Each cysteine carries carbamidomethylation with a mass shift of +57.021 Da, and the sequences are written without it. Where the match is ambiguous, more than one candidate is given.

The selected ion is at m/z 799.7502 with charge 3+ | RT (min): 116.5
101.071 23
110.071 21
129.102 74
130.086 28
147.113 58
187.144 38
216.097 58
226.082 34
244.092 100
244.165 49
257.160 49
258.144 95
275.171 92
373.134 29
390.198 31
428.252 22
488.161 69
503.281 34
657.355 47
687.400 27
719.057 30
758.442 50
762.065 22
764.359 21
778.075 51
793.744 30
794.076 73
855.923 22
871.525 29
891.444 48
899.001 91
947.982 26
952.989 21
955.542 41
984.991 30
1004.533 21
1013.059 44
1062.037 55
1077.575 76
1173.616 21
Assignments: 147.113 [y1 +K] | 275.171 [y2 +Q] | 390.198 [y3 +D] | 503.281 [y4 +L] | 687.400 [y6 +AI] | 758.442 [y7 +A] | 871.525 [y8 +I] | 899.001 [y16++] | 955.542 [y17++ +I] | 1013.059 [y18++ +D] | 1077.575 [y19++ +E] | 244.092 [b2 +NE] | 373.134 [b3 +E] | 488.161 [b4 +D] | 855.923 [b15++] | 891.444 [b16++ +A] | 947.982 [b17++ +I] | 1004.533 [b18++ +L] | 1062.037 [b19++ +D] | 129.102 [y1-H2O] | 130.086 [y1-NH3] | 257.160 [y2-H2O] | 258.144 [y2-NH3] | 226.082 [b2-H2O] | 216.097 [a2] | 793.744 [p-H2O+++] | 794.076 [p-NH3+++] | 101.071 [imm. Q]
Rank 1: NEEDIGNKERNVQIAAILDQK - 99%
Molecular formula: C100H169N31O37
Calculated mass: 2396.2296 Da
Matched intensity: 79%
Bond coverage: 12 of 20
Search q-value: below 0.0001
Protein's organism: Homo sapiens
Neutral mass: 2396.229 Da
Residues the ladder does not order: N1-E2, G6-Q13

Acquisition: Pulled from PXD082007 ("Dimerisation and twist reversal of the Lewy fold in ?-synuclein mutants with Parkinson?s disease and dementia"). Organism: Homo sapiens. Conditions of this sample: material: brain; extract: sarkosyl-insoluble fraction; clinical group: Parkinson's disease; method: label-free LC-MS/MS, Q Exactive Plus. The digesting enzyme was trypsin. The experiment used HCD for fragmentation.